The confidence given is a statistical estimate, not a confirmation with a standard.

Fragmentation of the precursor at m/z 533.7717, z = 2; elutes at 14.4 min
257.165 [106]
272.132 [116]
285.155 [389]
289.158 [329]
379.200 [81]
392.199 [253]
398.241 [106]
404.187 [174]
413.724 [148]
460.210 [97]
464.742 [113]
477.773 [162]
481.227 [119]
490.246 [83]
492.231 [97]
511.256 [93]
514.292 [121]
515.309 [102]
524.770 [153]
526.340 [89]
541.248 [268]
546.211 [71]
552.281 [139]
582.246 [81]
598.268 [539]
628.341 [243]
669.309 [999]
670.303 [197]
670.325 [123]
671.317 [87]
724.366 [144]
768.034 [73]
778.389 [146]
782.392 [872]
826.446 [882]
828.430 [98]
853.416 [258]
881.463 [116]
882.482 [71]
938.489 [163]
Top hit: [Carbamidomethyl]-AGVLAGHDNR (confidence 0.85)
Chemical formula: C43H71N17O15 | Calculated monoisotopic mass: 1065.5316 Da | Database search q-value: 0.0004 | Order taken from the database: N9-R10
Peak identities:
mz,ion
289.158,y2
404.187,y3
541.248,y4
598.268,y5
669.309,y6
782.392,y7
881.463,y8
938.489,y9
285.155,b3
398.241,b4
778.389,b8
272.132,y2-NH3
257.165,a3
524.770,p-H2O^2

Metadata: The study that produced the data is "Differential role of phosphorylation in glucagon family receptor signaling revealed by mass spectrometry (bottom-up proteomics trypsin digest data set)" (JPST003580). The sample was sourced from Homo sapiens. Conditions of this sample: strain: FreeStyle 293-F; material: cells; treatment: vehicle (DMSO); time: 10 min. Cleaved with trypsin.